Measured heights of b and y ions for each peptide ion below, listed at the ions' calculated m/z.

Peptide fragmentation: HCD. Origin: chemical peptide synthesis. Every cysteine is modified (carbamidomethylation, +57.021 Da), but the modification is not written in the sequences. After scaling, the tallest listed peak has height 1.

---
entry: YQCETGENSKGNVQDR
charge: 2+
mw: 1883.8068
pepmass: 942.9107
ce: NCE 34
mz: [175.119, 290.146, 292.129, 418.204, 452.160, 517.273, 602.289, 631.316, 652.813, 688.337, 797.350, 816.432, 903.464, 1017.507, 1146.550, 1203.571, 1304.619, 1433.661, 1593.692, 1595.675]
i: [0.69, 0.18, 0.92, 0.43, 0.30, 0.18, 0.14, 0.23, 0.19, 1.00, 0.46, 0.29, 0.53, 0.47, 0.16, 0.79, 0.66, 0.32, 0.55, 0.09]
assignment: ["y1", "y2", "b2", "y3", "b3", "y4", "y11(2+)", "y5", "y12(2+)", "y6", "y14(2+)", "y7", "y8", "y9", "y10", "y11", "y12", "y13", "y14", "b14"]

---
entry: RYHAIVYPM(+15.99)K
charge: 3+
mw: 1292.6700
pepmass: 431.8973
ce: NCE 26
mz: [147.113, 229.119, 264.638, 277.636, 294.148, 320.172, 321.180, 370.714, 391.201, 419.231, 452.245, 457.231, 500.772, 528.268, 554.264, 641.352, 653.333, 740.420, 766.417]
i: [0.24, 0.48, 0.67, 0.04, 0.06, 0.03, 0.48, 0.32, 1.00, 0.04, 0.29, 0.54, 0.05, 0.80, 0.44, 0.24, 0.43, 0.18, 0.11]
assignment: ["y1", "b3(2+)", "b4(2+)", "y4(2+)", "y2", "b2", "b5(2+)", "b6(2+)", "y3", "y7(2+)", "b7(2+)", "b3", "b8(2+)", "b4", "y4", "b5", "y5", "b6", "y6"]

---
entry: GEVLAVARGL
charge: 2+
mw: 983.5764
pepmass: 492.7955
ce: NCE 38
mz: [132.102, 187.071, 189.123, 286.140, 345.224, 416.262, 470.261, 515.330, 569.329, 586.367, 699.451, 796.468, 798.520]
i: [0.10, 0.60, 0.02, 0.26, 0.06, 0.23, 0.01, 0.41, 0.02, 1.00, 0.56, 0.01, 0.11]
assignment: ["y1", "b2", "y2", "b3", "y3", "y4", "b5", "y5", "b6", "y6", "y7", "b8", "y8"]

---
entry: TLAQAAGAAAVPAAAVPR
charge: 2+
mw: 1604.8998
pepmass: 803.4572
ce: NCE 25
mz: [175.119, 215.139, 272.172, 286.176, 371.240, 414.235, 442.277, 485.272, 513.314, 556.309, 584.352, 613.330, 660.873, 681.404, 684.367, 696.391, 755.405, 780.473, 826.442, 851.510, 922.547, 925.510, 993.584, 1050.605, 1121.643, 1192.680, 1320.738, 1334.743, 1391.775]
i: [0.01, 0.13, 0.13, 0.07, 0.05, 0.12, 0.03, 0.19, 0.02, 0.19, 0.01, 0.08, 0.05, 1.00, 0.17, 0.04, 0.16, 0.43, 0.15, 0.60, 0.73, 0.16, 0.27, 0.99, 0.60, 0.34, 0.04, 0.01, 0.04]
assignment: ["y1", "b2", "y2", "b3", "y3", "b4", "y4", "b5", "y5", "b6", "y6", "b7", "y15(2+)", "y7", "b8", "y16(2+)", "b9", "y8", "b10", "y9", "y10", "b11", "y11", "y12", "y13", "y14", "y15", "b16", "y16"]

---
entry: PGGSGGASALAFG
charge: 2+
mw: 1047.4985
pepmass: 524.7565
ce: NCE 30
mz: [155.081, 212.103, 223.108, 294.145, 299.135, 413.178, 484.215, 571.247, 642.284, 755.368, 826.405]
i: [0.11, 0.03, 1.00, 0.09, 0.04, 0.05, 0.12, 0.10, 0.62, 0.51, 0.67]
assignment: ["b2", "b3", "y2", "y3", "b4", "b6", "b7", "b8", "b9", "b10", "b11"]

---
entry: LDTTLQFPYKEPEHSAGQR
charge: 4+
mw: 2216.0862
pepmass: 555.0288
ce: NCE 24
mz: [229.118, 328.167, 330.166, 360.199, 441.215, 466.897, 505.736, 515.920, 518.268, 544.298, 558.606, 569.784, 596.293, 596.301, 629.983, 651.315, 655.327, 663.666, 672.356, 681.665, 699.842, 702.008, 773.376, 837.405, 881.422, 893.936, 893.947, 944.471]
i: [0.31, 0.05, 0.04, 0.01, 0.06, 0.04, 0.01, 0.03, 0.06, 0.01, 0.06, 0.02, 0.26, 0.26, 0.26, 0.02, 0.02, 1.00, 0.01, 0.01, 0.25, 0.56, 0.12, 0.06, 0.02, 0.02, 0.02, 0.01]
assignment: ["b2", "y6(2+)", "b3", "y3", "y8(2+)", "y12(3+)", "y9(2+)", "y13(3+)", "y5", "b5", "y14(3+)", "y10(2+)", "b15(3+)", "y15(3+)", "y16(3+)", "y11(2+)", "y6", "y17(3+)", "b6", "b18(3+)", "y12(2+)", "y18(3+)", "y13(2+)", "y14(2+)", "y8", "b15(2+)", "y15(2+)", "y16(2+)"]